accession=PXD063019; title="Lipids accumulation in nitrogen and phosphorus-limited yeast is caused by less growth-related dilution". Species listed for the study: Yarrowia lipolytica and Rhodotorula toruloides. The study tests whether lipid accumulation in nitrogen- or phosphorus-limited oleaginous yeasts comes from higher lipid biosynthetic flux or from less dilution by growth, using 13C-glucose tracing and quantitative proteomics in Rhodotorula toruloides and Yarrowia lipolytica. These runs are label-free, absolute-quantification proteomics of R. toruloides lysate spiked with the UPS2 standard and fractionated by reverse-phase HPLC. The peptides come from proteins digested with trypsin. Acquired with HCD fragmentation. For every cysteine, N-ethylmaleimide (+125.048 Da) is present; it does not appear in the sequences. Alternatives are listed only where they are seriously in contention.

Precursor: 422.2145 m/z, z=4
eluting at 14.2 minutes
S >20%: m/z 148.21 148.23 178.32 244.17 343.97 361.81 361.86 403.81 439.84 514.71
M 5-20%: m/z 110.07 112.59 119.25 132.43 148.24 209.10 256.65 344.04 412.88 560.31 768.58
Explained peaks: 244.17 y2 | 560.31 y5 | 209.10 b2 | 110.07 immonium H
Call: AHGGITTHHVDTTNPK, probability 60%; else anything else, probability 40%